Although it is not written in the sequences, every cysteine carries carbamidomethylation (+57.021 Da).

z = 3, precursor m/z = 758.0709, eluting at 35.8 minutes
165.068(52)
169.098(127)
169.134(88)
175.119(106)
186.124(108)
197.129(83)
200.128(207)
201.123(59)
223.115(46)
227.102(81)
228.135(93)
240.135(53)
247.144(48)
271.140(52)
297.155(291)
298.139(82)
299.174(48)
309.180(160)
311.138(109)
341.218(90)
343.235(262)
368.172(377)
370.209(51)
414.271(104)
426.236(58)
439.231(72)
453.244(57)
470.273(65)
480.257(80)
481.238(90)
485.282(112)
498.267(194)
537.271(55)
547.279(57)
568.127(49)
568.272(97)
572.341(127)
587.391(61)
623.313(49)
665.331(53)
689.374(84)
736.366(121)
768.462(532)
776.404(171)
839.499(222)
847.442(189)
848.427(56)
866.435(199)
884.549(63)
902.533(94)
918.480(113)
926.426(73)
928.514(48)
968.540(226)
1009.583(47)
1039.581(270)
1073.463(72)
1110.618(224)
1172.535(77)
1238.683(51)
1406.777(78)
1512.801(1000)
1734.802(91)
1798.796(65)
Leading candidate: QAQGIPEAAPAQAAEAPVSAAPVK, 0.90
PTMs: none
Calculated mass: 2271.1859 Da
Error: +2.2 ppm
Bonds covered: 11 of 23
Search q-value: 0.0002
Protein: Ribosomal protein L19 (PHYPA_020261, A9T000)
Location: 181-204
Order not shown by the fragments: Q1-I5, P6-A9, P10-A11, P17-V18, S19-A20, P22-K24
Explained peaks:
240.14,AAP internal
271.14,AQA internal
297.16,PAQ internal
298.14,PEA internal
299.17,QGI internal
311.14,b3-NH3
343.24,y3
370.21,AQGI internal
414.27,y4
426.24,PVSAA internal
439.23,PAQAA internal
470.27,a5
480.26,b5-H2O
481.24,b5-NH3
498.27,b5
537.27,PEAAPA internal
568.27,PAQAAE internal
572.34,y6
768.46,y8
839.50,y9
848.43,b9-H2O
866.44,b9
968.54,y10
1039.58,y11
1110.62,y12
1238.68,y13
1406.78,y15

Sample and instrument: Sample details: organism: Physcomitrella patens. Peptides were produced with trypsin as the protease. Which instrument? Q Exactive.